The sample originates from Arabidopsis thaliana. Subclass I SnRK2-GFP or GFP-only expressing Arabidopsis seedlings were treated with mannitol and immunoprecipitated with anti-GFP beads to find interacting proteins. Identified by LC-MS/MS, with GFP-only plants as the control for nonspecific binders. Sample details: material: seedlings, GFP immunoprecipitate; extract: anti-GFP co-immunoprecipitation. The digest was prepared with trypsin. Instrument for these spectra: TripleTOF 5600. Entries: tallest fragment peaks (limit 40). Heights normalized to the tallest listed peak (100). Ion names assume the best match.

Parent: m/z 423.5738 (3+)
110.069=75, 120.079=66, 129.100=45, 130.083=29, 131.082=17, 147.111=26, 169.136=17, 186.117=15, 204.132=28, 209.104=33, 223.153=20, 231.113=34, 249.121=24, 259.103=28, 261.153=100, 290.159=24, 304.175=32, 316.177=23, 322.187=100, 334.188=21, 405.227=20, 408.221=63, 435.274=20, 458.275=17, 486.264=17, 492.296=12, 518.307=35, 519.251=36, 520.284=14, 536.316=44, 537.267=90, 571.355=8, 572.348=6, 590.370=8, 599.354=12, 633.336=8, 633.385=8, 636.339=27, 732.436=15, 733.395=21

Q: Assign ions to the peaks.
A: 147.11 = y(1) +K, 204.13 = y(2) +G, 261.15 = y(3) +G, 131.08 = y(3) 2+, 408.22 = y(4) +F, 537.27 = y(5) +E, 636.34 = y(6) +V, 733.40 = y(7) +P, 322.19 = b(3) +LAH, 435.27 = b(4) +I, 536.32 = b(5) +T, 732.44 = b(7) +PV, 519.25 = y(5)-H2O, 304.18 = b(3)-H2O, 518.31 = b(5)-H2O, 209.10 = int AH, 110.07 = Imm-H, 120.08 = Imm-F

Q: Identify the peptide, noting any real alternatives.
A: LAHITPVEFGGK, fairly high, 90%

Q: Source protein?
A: Uncharacterized protein F14F8_60 (F14F8_60, Q9LFV8), residues 776 to 787; the same sequence is also encoded elsewhere (other genes: 1).

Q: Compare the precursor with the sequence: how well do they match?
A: From the calculated m/z, 423.5714, an error of +5.6 ppm follows.